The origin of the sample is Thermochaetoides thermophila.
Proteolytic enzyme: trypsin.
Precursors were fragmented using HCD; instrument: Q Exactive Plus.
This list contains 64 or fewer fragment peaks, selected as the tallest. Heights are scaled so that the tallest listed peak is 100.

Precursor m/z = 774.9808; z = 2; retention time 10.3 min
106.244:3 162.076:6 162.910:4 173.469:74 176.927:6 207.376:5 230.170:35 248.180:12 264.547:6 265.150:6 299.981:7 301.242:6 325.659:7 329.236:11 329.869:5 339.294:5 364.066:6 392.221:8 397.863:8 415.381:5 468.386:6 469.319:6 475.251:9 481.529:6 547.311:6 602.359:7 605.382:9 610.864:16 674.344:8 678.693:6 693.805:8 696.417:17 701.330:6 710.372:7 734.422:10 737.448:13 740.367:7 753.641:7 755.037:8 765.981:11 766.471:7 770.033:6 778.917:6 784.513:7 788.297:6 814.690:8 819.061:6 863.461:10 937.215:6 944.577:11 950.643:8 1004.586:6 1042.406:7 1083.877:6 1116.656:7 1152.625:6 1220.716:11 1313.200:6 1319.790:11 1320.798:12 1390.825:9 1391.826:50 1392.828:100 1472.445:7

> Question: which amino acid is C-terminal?
Lysine (K)

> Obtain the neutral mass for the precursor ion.
M = (m/z − 1.00728) × 2 = 1547.947 Da.

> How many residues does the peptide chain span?
8 amino acid residues.

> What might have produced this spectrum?
[TMT6plex]-VK[TMT6plex]EETAGK[TMT6plex] (secure, 98%)

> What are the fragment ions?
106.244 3 unassigned
162.076 6 unassigned
162.910 4 unassigned
173.469 74 unassigned
176.927 6 unassigned
207.376 5 unassigned
230.170 35 whole tag
248.180 12 unassigned
264.547 6 unassigned
265.150 6 unassigned
299.981 7 unassigned
301.242 6 a1
325.659 7 unassigned
329.236 11 b1
329.869 5 unassigned
339.294 5 unassigned
364.066 6 unassigned
392.221 8 unassigned
397.863 8 unassigned
415.381 5 unassigned
468.386 6 unassigned
469.319 6 unassigned
475.251 9 unassigned
481.529 6 unassigned
547.311 6 unassigned
602.359 7 unassigned
605.382 9 y4
610.864 16 y7 2+
674.344 8 unassigned
678.693 6 unassigned
693.805 8 unassigned
696.417 17 unassigned
701.330 6 unassigned
710.372 7 unassigned
734.422 10 y5
737.448 13 unassigned
740.367 7 unassigned
753.641 7 unassigned
755.037 8 unassigned
765.981 11 parent-H2O 2+
766.471 7 parent-NH3 2+
770.033 6 unassigned
778.917 6 unassigned
784.513 7 unassigned
788.297 6 unassigned
814.690 8 unassigned
819.061 6 unassigned
863.461 10 y6
937.215 6 unassigned
944.577 11 b4
950.643 8 unassigned
1004.586 6 unassigned
1042.406 7 unassigned
1083.877 6 unassigned
1116.656 7 b6
1152.625 6 unassigned
1220.716 11 y7
1313.200 6 unassigned
1319.790 11 unassigned
1320.798 12 unassigned
1390.825 9 unassigned
1391.826 50 unassigned
1392.828 100 unassigned
1472.445 7 unassigned

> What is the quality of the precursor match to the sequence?
The calculated m/z is 774.9818, so the error is -1.4 ppm.

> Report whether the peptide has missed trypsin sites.
The chain stayed uncut after K2, which makes 1.

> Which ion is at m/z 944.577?
The peak at m/z 944.577 belongs to b4, i.e. the first 4 residues (VKEE), charge 1+.

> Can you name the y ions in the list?
y4, y5, y6 and y7.